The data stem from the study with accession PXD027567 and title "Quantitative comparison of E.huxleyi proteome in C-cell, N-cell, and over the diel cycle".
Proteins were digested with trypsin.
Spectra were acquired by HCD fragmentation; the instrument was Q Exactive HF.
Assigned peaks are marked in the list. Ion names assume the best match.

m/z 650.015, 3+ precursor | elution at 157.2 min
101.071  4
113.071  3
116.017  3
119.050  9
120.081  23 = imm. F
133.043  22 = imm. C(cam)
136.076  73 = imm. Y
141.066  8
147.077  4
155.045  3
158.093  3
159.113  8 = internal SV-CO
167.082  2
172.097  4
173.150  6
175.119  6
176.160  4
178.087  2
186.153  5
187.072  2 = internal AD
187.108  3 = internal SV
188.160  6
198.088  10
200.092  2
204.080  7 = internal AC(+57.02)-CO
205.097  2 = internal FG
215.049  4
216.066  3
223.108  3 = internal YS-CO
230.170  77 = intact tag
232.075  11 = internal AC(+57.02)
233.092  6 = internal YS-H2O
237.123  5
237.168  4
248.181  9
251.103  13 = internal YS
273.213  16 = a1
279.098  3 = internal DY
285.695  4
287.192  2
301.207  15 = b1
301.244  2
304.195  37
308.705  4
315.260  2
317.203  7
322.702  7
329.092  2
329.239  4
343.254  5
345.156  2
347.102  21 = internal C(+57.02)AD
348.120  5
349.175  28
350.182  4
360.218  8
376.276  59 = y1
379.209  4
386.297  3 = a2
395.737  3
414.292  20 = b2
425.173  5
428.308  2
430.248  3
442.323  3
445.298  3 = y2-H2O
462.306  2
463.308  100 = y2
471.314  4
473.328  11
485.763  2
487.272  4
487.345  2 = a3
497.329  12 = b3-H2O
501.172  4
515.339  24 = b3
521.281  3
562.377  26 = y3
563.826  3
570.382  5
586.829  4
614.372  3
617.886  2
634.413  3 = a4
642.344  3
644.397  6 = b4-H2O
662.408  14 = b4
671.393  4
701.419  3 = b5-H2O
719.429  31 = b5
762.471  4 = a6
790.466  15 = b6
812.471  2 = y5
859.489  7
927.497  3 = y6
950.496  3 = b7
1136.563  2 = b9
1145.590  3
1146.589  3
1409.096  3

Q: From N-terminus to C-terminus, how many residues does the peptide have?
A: 14 residues in total.

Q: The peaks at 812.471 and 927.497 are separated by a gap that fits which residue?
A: A residue mass of 115.027, that of aspartate (D), matches the observed gap of 115.026.

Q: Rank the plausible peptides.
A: (+229.16)-ALTFGAC(+57.02)ADYSVSK(+229.16)
Probability: 0.99

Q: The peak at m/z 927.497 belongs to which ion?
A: m/z 927.497 represents y6, namely the last 6 residues (DYSVSK), charge 1+.